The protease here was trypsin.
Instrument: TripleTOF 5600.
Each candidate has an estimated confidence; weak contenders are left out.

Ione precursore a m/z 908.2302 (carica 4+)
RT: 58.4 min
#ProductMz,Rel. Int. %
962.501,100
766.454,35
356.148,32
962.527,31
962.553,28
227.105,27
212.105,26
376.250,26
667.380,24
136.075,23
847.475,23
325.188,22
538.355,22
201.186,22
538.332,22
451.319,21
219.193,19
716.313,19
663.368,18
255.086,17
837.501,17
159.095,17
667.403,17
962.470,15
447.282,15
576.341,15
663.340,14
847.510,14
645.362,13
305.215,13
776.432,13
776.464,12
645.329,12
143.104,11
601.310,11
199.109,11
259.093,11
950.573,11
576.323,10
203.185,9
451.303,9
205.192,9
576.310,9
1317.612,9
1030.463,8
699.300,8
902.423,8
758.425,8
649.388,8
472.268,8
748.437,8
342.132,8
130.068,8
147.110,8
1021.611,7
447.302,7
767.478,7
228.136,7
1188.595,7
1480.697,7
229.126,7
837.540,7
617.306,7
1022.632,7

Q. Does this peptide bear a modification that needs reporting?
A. Yes. On the peptide: an iTRAQ 8-plex tag on the N-terminus and an iTRAQ 8-plex tag on K27.

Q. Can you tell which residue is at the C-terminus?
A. Lysine (K)

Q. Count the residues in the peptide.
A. Its length is 27 residues.

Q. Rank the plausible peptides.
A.
1. (+304.21)-AAESLADPEEYPNLFEDWQVALAVESK(+304.21) - firm, 99%

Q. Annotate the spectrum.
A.
- 136.075: Imm-Y
- 325.188: y(3)-H2O++
- 376.250: b(1)+
- 447.282: b(2)+
- 451.319: y(1)+
- 538.355: y(2)+
- 576.323: b(3)+
- 649.388: y(3)-H2O+
- 663.368: b(4)+
- 667.380: y(3)+
- 748.437: y(4)-H2O+
- 758.425: b(5)-H2O+
- 766.454: y(4)+
- 776.432: b(5)+
- 837.501: y(5)+
- 847.475: b(6)+
- 950.573: y(6)+
- 962.501: b(7)+
- 1021.611: y(7)+
- 1188.595: b(9)+
- 1480.697: b(11)+